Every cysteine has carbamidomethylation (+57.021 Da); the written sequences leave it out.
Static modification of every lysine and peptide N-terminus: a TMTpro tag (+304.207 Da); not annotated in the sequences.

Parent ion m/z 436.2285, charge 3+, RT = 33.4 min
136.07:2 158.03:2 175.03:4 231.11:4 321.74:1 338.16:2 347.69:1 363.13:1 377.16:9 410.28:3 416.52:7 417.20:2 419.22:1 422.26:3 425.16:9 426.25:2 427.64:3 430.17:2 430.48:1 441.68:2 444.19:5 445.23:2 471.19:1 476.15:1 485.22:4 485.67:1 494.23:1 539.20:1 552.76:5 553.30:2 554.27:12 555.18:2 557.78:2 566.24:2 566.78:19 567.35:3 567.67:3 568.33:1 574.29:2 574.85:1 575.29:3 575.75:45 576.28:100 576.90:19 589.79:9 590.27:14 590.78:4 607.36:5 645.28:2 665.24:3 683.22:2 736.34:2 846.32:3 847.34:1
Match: RYEESYR (confidence 99%)
Modifications: only the fixed ones
Molecular formula: C51[13C]7H88N14[15N]2O18
Calculated mass: 1305.6638 Da
Error: -0.1 ppm
Bonds covered: 6 of 6
Precursor neutral mass: 1305.664 Da
Residues whose order the peaks leave open: none
Peak labels:
immonium Y	136.07
y1	175.03
b1^2+	231.11
b3^2+	377.16
y3	425.16
y3 isotope	426.25
b4^2+	441.68
b5^2+	485.22
y4	554.27
y4 isotope	555.18
b6-H2O^2+	557.78
b6^2+	566.78
b2-NH3	607.36
y5-H2O	665.24
y5	683.22
y6	846.32
y6 isotope	847.34

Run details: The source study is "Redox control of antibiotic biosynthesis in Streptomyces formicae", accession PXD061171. The sample under study is from Streptomyces formicae. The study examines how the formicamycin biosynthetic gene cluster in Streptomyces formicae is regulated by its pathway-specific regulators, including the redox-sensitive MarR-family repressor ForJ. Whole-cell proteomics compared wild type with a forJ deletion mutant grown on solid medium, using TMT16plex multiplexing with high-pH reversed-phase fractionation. The protease here was trypsin. Instrument: Orbitrap Eclipse; fragmentation: CID. Fragments were measured at unit resolution, so match them within 0.5 m/z.